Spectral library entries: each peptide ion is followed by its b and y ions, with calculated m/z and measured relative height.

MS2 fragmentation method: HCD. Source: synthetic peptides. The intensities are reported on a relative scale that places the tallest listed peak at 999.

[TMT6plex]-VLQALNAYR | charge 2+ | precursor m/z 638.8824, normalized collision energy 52
#1 m=175.119 i=989 [y1+]
#2 m=329.239 i=999 [b1+]
#3 m=338.182 i=140 [y2+]
#4 m=409.219 i=160 [y3+]
#5 m=442.323 i=699 [b2+]
#6 m=523.262 i=70 [y4+]
#7 m=570.381 i=899 [b3+]
#8 m=636.346 i=30 [y5+]
#9 m=641.418 i=559 [b4+]
#10 m=707.383 i=50 [y6+]
#11 m=754.502 i=90 [b5+]
#12 m=835.442 i=30 [y7+]
#13 m=868.545 i=40 [b6+]
#14 m=948.526 i=40 [y8+]

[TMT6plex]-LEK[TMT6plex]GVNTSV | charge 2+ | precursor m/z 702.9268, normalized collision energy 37
#1 m=118.086 i=20 [y1+]
#2 m=205.118 i=140 [y2+]
#3 m=306.166 i=30 [y3+]
#4 m=343.254 i=350 [b1+]
#5 m=420.209 i=10 [y4+]
#6 m=443.792 i=300 [b4++]
#7 m=472.297 i=290 [b2+]
#8 m=493.326 i=470 [b5++]
#9 m=550.347 i=999 [b6++]
#10 m=600.871 i=519 [b7++]
#11 m=644.387 i=420 [b8++]
#12 m=886.576 i=50 [b4+]
#13 m=933.557 i=100 [y7+]
#14 m=985.645 i=40 [b5+]
#15 m=1062.599 i=120 [y8+]
#16 m=1099.688 i=50 [b6+]

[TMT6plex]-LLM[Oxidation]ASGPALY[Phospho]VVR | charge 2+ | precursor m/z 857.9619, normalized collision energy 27
#1 m=175.119 i=270 [y1+]
#2 m=274.187 i=30 [y2+]
#3 m=343.254 i=310 [b1+]
#4 m=373.256 i=30 [y3+]
#5 m=456.338 i=250 [b2+]
#6 m=603.374 i=130 [b3+]
#7 m=674.411 i=120 [b4+]
#8 m=761.443 i=110 [b5+]
#9 m=818.464 i=999 [b6+]
#10 m=897.459 i=110 [y7+]
#11 m=954.481 i=170 [y8+]
#12 m=986.554 i=30 [b8+]
#13 m=1041.513 i=120 [y9+]
#14 m=1112.550 i=130 [y10+]
#15 m=1259.585 i=80 [y11+]
#16 m=1372.669 i=100 [y12+]
#17 m=1540.805 i=70 [b12+]

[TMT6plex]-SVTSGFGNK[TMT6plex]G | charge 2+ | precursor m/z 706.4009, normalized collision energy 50
#1 m=317.202 i=999 [b1+]
#2 m=416.271 i=300 [b2+]
#3 m=433.297 i=100 [y2+]
#4 m=517.318 i=140 [b3+]
#5 m=547.340 i=60 [y3+]
#6 m=604.350 i=240 [b4+]
#7 m=661.372 i=130 [b5+]
#8 m=751.430 i=30 [y5+]
#9 m=808.440 i=60 [b6+]
#10 m=865.462 i=30 [b7+]

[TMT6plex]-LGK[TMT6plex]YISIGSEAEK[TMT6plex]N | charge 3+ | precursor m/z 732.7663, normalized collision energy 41
#1 m=133.061 i=30 [y1+]
#2 m=343.254 i=360 [b1+]
#3 m=379.270 i=380 [b3++]
#4 m=400.276 i=130 [b2+]
#5 m=460.802 i=789 [b4++]
#6 m=490.319 i=480 [y2+]
#7 m=517.344 i=699 [b5++]
#8 m=560.860 i=999 [b6++]
#9 m=617.402 i=200 [b7++]
#10 m=619.361 i=250 [y3+]
#11 m=645.913 i=240 [b8++]
#12 m=689.429 i=220 [b9++]
#13 m=690.398 i=350 [y4+]
#14 m=753.950 i=280 [b10++]
#15 m=757.534 i=140 [b3+]
#16 m=789.469 i=110 [b11++]
#17 m=819.441 i=90 [y5+]
#18 m=853.990 i=90 [b12++]
#19 m=906.473 i=120 [y6+]
#20 m=920.597 i=160 [b4+]
#21 m=927.522 i=90 [y13++]
#22 m=963.494 i=360 [y7+]
#23 m=1033.681 i=110 [b5+]
#24 m=1076.578 i=90 [y8+]
#25 m=1120.713 i=90 [b6+]
#26 m=1163.611 i=170 [y9+]
#27 m=1233.797 i=40 [b7+]
#28 m=1276.695 i=30 [y10+]
#29 m=1439.758 i=30 [y11+]
#30 m=1506.893 i=20 [b10+]

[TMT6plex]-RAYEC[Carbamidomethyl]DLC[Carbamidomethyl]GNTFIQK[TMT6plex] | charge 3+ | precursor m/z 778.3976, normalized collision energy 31
#1 m=252.671 i=30 [y2++]
#2 m=309.213 i=60 [y3++]
#3 m=375.211 i=60 [b4++]
#4 m=376.276 i=599 [y1+]
#5 m=386.271 i=40 [b1+]
#6 m=455.226 i=30 [b5++]
#7 m=504.334 i=999 [y2+]
#8 m=512.740 i=939 [b6++]
#9 m=569.282 i=170 [b7++]
#10 m=598.818 i=40 [y8++]
#11 m=617.418 i=729 [y3+]
#12 m=620.372 i=30 [b3+]
#13 m=649.297 i=300 [b8++]
#14 m=677.808 i=140 [b9++]
#15 m=734.829 i=490 [b10++]
#16 m=749.414 i=100 [b4+]
#17 m=764.487 i=490 [y4+]
#18 m=785.353 i=559 [b11++]
#19 m=858.887 i=360 [b12++]
#20 m=865.534 i=220 [y5+]
#21 m=915.429 i=170 [b13++]
#22 m=979.577 i=40 [y6+]
#23 m=1024.472 i=210 [b6+]
#24 m=1036.599 i=200 [y7+]
#25 m=1137.556 i=110 [b7+]
#26 m=1196.630 i=120 [y8+]
#27 m=1297.587 i=50 [b8+]
#28 m=1309.714 i=90 [y9+]
#29 m=1354.608 i=70 [b9+]
#30 m=1468.651 i=100 [b10+]

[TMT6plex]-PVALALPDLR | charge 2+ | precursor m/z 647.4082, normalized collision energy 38
#1 m=175.119 i=120 [y1+]
#2 m=288.203 i=999 [y2+]
#3 m=426.291 i=80 [b2+]
#4 m=497.328 i=110 [b3+]
#5 m=500.283 i=20 [y4+]
#6 m=610.413 i=110 [b4+]
#7 m=681.450 i=190 [b5+]
#8 m=684.404 i=20 [y6+]
#9 m=794.534 i=110 [b6+]
#10 m=797.488 i=20 [y7+]
#11 m=868.525 i=30 [y8+]
#12 m=1006.613 i=100 [b8+]

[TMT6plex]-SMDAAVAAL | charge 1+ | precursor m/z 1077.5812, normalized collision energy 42
#1 m=317.202 i=200 [b1+]
#2 m=448.243 i=90 [b2+]
#3 m=563.270 i=999 [b3+]
#4 m=634.307 i=410 [b4+]
#5 m=705.344 i=250 [b5+]
#6 m=804.412 i=50 [b6+]
#7 m=875.449 i=10 [b7+]

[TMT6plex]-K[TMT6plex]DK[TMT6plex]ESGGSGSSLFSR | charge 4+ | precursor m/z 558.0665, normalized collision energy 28
#1 m=175.119 i=759 [y1+]
#2 m=262.151 i=150 [y2+]
#3 m=294.218 i=160 [b1++]
#4 m=351.731 i=999 [b2++]
#5 m=353.909 i=150 [b3+++]
#6 m=396.923 i=829 [b4+++]
#7 m=409.219 i=290 [y3+]
#8 m=425.934 i=270 [b5+++]
#9 m=444.941 i=210 [b6+++]
#10 m=463.948 i=150 [b7+++]
#11 m=492.959 i=360 [b8+++]
#12 m=511.966 i=320 [b9+++]
#13 m=522.303 i=190 [y4+]
#14 m=540.977 i=579 [b10+++]
#15 m=569.988 i=789 [b11+++]
#16 m=607.682 i=699 [b12+++]
#17 m=609.336 i=300 [y5+]
#18 m=656.705 i=390 [b13+++]
#19 m=685.716 i=440 [b14+++]
#20 m=753.389 i=120 [y7+]
#21 m=764.402 i=420 [y13++]
#22 m=911.020 i=150 [b12++]
#23 m=1041.496 i=160 [y11+]

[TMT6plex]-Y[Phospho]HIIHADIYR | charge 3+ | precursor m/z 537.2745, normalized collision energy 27
#1 m=175.119 i=80 [y1+]
#2 m=305.633 i=80 [b2++]
#3 m=338.182 i=20 [y2+]
#4 m=362.175 i=310 [b3++]
#5 m=387.698 i=999 [y6++]
#6 m=418.717 i=220 [b4++]
#7 m=444.240 i=330 [y7++]
#8 m=451.266 i=150 [y3+]
#9 m=487.247 i=380 [b5++]
#10 m=500.782 i=90 [y8++]
#11 m=522.765 i=160 [b6++]
#12 m=566.293 i=200 [y4+]
#13 m=580.279 i=280 [b7++]
#14 m=610.259 i=270 [b2+]
#15 m=636.821 i=110 [b8++]
#16 m=637.330 i=490 [y5+]
#17 m=718.352 i=80 [b9++]
#18 m=723.343 i=320 [b3+]
#19 m=774.389 i=460 [y6+]
#20 m=836.427 i=370 [b4+]
#21 m=887.473 i=100 [y7+]

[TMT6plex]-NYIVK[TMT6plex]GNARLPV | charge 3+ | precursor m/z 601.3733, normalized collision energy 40
#1 m=118.086 i=150 [y1+]
#2 m=215.139 i=999 [y2+]
#3 m=328.223 i=50 [y3+]
#4 m=344.213 i=330 [b1+]
#5 m=484.324 i=70 [y4+]
#6 m=507.276 i=450 [b2+]
#7 m=538.847 i=270 [b5++]
#8 m=542.345 i=80 [y8++]
#9 m=555.361 i=90 [y5+]
#10 m=567.358 i=140 [b6++]
#11 m=591.880 i=140 [y9++]
#12 m=620.361 i=260 [b3+]
#13 m=624.379 i=320 [b7++]
#14 m=648.422 i=110 [y10++]
#15 m=659.898 i=260 [b8++]
#16 m=669.404 i=50 [y6+]
#17 m=719.429 i=160 [b4+]
#18 m=726.426 i=170 [y7+]
#19 m=729.953 i=480 [y11++]
#20 m=737.948 i=140 [b9++]
#21 m=1083.684 i=60 [y8+]
#22 m=1182.752 i=80 [y9+]